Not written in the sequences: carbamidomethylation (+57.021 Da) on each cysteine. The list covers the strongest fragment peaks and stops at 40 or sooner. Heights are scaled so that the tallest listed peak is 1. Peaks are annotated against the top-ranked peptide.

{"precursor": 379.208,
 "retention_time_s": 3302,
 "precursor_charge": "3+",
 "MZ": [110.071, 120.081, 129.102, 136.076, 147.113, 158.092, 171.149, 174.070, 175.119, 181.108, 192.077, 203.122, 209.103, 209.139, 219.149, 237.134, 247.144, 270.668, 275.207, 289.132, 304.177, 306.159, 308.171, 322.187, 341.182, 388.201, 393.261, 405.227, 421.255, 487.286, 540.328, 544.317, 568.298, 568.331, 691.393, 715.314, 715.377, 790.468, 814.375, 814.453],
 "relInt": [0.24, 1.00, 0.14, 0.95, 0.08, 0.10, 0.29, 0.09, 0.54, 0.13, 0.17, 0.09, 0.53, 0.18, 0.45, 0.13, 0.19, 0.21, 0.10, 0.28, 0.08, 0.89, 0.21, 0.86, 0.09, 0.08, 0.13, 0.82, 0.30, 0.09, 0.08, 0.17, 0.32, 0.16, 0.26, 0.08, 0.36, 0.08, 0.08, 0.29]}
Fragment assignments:
mz,ion
175.119,y1+ +R
306.159,y2+ +M
405.227,y3+ +V
322.187,b3+ +LAH
421.255,b4+ +V
158.092,y1-NH3+
289.132,y2-NH3+
388.201,y3-NH3+
304.177,b3-H2O+
393.261,a4+
181.108,internal-AH-CO
209.103,internal-AH
209.139,internal-HV-CO
219.149,internal-VF-CO
237.134,internal-HV
247.144,internal-VF
308.171,internal-AHV
110.071,imm(H)
120.081,imm(F)
136.076,imm(Y)
Best match: LAHVFYVMR, probability 99%
PTMs: none
Elemental formula: C54H82N14O11S
Calculated monoisotopic mass: 1134.6008 Da
Intensity explained: 71%
Species: Homo sapiens
Neutral mass: 1134.602 Da

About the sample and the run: Organism of origin: Homo sapiens. Experimental condition: clinical group: histologically normal; time: adult; material: adrenal gland; extract: SDS-PAGE gel protein fractionation; method: gel fractionation, LTQ Orbitrap Elite; fraction: 23. Fragmentation was done with HCD.